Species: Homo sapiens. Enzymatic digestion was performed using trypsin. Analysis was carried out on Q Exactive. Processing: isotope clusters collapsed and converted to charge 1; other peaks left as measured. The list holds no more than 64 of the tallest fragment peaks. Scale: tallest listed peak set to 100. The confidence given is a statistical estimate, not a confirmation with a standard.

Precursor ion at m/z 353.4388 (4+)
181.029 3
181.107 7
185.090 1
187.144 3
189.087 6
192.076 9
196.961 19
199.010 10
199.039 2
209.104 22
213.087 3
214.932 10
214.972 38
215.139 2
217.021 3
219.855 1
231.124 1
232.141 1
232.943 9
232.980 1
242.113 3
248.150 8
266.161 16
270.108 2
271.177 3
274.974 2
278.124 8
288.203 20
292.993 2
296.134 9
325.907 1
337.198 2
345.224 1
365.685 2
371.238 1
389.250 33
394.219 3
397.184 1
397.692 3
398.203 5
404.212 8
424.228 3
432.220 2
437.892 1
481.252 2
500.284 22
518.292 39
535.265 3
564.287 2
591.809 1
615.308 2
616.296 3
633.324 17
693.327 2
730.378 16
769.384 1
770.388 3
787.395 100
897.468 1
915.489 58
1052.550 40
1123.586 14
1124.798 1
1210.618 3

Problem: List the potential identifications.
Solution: VTSAHKGPDETLR (99%)

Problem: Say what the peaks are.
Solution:
787.395 y7
915.489 y8
1052.550 y9
518.292 y4
389.250 y3
500.284 y4-H2O
209.104 internal-AH
288.203 y2
633.324 y5
730.378 y6
266.161 internal-HK
1123.586 y10
296.134 internal-SAH
278.124 internal-SAH-H2O
404.212 y11 3+
181.107 internal-AH-CO
189.087 internal-TS
398.203 internal-KGPD
187.144 internal-TL-CO
1210.618 y11
213.087 internal-PD
424.228 internal-SAHK
394.219 internal-AHKG
271.177 y2-NH3
616.296 y5-NH3
270.108 internal-GPD
337.198 internal-AHK
615.308 y5-H2O
215.139 internal-TL
365.685 y6 2+
897.468 y8-H2O
769.384 y7-H2O
185.090 internal-PD-CO
437.892 y12 3+
371.238 y3-H2O
397.184 internal-TSAH

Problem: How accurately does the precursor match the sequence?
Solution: Referenced to the computed m/z of 353.4388, the error is -0.1 ppm.